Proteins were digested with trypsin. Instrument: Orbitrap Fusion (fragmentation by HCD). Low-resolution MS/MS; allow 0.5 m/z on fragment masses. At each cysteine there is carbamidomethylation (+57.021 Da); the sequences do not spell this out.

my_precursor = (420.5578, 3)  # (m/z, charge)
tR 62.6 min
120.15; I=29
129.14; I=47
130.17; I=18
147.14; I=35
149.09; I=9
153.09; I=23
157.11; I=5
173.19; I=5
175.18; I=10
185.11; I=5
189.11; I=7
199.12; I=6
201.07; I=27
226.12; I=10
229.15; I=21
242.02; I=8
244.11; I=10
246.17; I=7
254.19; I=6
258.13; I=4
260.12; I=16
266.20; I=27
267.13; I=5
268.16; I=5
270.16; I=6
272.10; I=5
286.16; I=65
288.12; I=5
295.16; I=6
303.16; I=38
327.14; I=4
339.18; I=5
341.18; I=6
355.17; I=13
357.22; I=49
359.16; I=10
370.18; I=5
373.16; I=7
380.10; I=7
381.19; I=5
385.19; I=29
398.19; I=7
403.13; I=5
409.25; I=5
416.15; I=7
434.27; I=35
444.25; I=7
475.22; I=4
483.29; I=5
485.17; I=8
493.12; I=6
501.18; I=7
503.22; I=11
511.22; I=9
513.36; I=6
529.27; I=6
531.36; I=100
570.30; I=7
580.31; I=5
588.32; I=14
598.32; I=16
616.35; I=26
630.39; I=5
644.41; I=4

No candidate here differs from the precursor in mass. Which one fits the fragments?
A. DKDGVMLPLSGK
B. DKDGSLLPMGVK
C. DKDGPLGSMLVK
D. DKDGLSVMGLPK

Answer: B

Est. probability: 99%
Fragment ions:
- 531.36: y5
- 286.16: y3-NH3
- 129.14: y1-H2O
- 303.16: y3
- 434.27: y4
- 147.14: y1
- 266.20: y5^2
- 616.35: b6
- 229.15: y2-NH3
- 598.32: b6-H2O
- 503.22: b5
- 359.16: b3
- 226.12: b2-H2O
- 244.11: b2
- 485.17: b5-H2O
- 416.15: b4
- 398.19: b4-H2O
- 246.17: y2
- 341.18: b3-H2O
- 644.41: y6